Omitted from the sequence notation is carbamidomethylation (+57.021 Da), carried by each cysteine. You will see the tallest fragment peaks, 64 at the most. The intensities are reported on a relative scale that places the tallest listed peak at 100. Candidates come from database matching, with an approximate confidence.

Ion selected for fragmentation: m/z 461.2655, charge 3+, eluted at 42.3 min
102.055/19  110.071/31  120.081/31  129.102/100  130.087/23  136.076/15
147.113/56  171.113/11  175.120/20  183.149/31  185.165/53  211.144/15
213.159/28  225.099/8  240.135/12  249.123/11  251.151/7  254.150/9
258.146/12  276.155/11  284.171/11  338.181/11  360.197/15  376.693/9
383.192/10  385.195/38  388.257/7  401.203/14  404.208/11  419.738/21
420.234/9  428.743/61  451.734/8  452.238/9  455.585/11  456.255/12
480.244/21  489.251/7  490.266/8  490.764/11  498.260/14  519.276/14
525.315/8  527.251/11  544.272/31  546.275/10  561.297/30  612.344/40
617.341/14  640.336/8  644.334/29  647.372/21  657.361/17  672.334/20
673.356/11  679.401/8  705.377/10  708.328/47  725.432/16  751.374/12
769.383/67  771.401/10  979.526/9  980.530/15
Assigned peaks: 147.11: y(1) +K, 388.26: y(3) +IQ, 525.32: y(4) +H, 612.34: y(5) +S, 725.43: y(6) +I, 544.27: b(5), 657.36: b(6) +L, 129.10: y(1)-H2O, 130.09: y(1)-NH3, 258.15: y(2)-NH3, 527.25: b(5)-NH3, 640.34: b(6)-NH3, 420.23: b(8)-H2O^2, 489.25: b(9)-NH3^2, 455.59: precursor-NH3^3, 338.18: internal ISH, 110.07: H immonium
Leading candidate: KATQDLISHIQK (0.99)
Elemental formula: C60H104N18O19
Error: +1.6 ppm
Apparently also in the isolation window: LGTEPLPSETAHK (3+, m/z 460.58): 171.11: b(2), 284.17: y(2), 401.20: b(4), 456.26: y(4), 498.26: b(5), 672.33: y(6), 769.38: y(7), 979.53: y(9)

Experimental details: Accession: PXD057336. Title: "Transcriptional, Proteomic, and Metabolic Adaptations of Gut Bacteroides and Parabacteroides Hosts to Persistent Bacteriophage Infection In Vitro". Protease: trypsin. Instrument: Orbitrap Exploris 480; fragmentation: HCD.